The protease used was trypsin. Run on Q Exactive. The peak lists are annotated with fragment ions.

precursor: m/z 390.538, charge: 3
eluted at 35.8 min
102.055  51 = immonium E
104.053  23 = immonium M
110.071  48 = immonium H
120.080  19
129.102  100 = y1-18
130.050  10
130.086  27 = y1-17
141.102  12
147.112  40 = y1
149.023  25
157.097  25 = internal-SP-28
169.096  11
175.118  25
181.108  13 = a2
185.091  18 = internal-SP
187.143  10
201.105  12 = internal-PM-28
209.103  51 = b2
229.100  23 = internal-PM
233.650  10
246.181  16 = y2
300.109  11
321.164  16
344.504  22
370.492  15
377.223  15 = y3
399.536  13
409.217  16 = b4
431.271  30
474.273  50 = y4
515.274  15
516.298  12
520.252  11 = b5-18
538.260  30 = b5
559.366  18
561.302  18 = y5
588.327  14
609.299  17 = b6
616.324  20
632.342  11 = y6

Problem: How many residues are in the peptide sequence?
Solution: Residues: 11.

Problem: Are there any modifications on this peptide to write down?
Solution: No, there is none to report.

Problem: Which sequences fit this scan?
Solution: HAVTEASPMVK, 99%

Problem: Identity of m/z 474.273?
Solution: The m/z 474.273 peak is y4, meaning the last 4 residues (PMVK), charge 1+.

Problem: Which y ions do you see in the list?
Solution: y1, y2, y3, y4, y5 and y6.

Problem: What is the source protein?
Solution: Small ribosomal subunit protein bS6 (rpsF, P0A4D1, Escherichia coli), residues 94 to 104.

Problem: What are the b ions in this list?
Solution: b2, b4, b5 and b6.